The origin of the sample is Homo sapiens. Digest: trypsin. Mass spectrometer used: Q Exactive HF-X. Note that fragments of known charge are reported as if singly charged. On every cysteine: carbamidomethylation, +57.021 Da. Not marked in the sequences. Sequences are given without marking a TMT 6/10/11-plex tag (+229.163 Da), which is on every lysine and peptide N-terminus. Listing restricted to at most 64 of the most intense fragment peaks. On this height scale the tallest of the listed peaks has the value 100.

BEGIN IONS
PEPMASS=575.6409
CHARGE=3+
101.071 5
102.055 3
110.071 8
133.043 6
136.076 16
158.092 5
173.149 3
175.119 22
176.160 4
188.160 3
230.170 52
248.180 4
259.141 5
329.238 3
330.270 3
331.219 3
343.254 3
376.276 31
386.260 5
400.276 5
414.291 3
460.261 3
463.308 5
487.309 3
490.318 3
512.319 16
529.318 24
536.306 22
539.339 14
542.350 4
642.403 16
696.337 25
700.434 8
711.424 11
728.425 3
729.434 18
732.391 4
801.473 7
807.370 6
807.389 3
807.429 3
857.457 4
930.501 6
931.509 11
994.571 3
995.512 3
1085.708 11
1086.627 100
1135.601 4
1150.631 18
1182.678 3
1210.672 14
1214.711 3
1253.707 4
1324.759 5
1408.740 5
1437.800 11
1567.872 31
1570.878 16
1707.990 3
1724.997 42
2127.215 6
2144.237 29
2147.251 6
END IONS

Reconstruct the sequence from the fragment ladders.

For the precursor at m/z 575.6409 in charge state 3+, the neutral mass is 1723.901 Da.

From the C-terminus, the y series, with water plus one proton (19.018) as its origin:
y1 376.276: +357.258 = K(+229.16)
y2 536.306: +160.030 = C(+57.02)
y3 696.337: +160.031 = C(+57.02)
Spacing between the final y ion and MH+: 1028.57 = an unread stretch

b series, N-terminal residue first, counted from a proton (1.007):
b1 329.238: +328.231 = V with the terminal +229.16
b2 400.276: +71.038 = A
b3 529.318: +129.042 = E
b4 642.403: +113.085 = L/I
b5 729.434: +87.031 = S

The complement of y 696.337 lies 300.14 from b 729.434: an unread stretch

So far the sequence reads VAELS<300.14>CCK, with masses in place of the unread parts. Leu and Ile weigh the same, so both are written L.

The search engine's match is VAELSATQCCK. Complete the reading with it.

300.14 = ATQ (calculated 300.143)
Calculated mass 1723.900 Da; observed 1723.901 Da.

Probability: 0.99
Peak identities:
immonium Q 101.071
immonium E 102.055
immonium C(cam) 133.043
whole tag 230.170
b1 329.238
y1 376.276
b2 400.276
b3 529.318
y2 536.306
b4 642.403
y3 696.337
b5-H2O 711.424
b5 729.434
y4-NH3 807.370